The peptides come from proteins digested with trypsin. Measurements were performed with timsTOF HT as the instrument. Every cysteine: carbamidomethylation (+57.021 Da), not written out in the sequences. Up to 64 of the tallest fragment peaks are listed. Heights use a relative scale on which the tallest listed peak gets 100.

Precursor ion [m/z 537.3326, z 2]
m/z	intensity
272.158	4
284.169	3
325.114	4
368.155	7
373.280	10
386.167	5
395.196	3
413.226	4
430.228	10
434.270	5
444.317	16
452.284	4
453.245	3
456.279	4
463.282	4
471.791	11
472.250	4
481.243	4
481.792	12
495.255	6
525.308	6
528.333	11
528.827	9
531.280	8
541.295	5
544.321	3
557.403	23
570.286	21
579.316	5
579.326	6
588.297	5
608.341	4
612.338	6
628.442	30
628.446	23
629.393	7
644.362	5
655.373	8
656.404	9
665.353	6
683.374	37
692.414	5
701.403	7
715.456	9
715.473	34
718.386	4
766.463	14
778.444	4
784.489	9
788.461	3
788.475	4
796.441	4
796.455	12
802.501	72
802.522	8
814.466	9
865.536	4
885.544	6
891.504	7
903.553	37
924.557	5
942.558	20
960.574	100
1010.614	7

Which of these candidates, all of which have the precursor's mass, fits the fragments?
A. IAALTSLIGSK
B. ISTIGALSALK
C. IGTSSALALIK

The answer is C. The b and y ions that match come to 1 for A, 3 for B and 11 for C.

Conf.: firm
Fragment matches:
- y10, 960.574
- y8, 802.501
- b8-H2O, 683.374
- y9, 903.553
- y7, 715.473
- y6, 628.442
- y5, 557.403
- y10-H2O, 942.558
- y4, 444.317
- b9-H2O, 796.455
- y10-H2O 2+, 471.791
- precursor-H2O 2+, 528.333
- y3, 373.280
- b9, 814.466
- precursor-NH3 2+, 528.827
- y8-H2O, 784.489
- b7-H2O, 612.338
- y9-H2O, 885.544
- b3, 272.158
- y9 2+, 452.284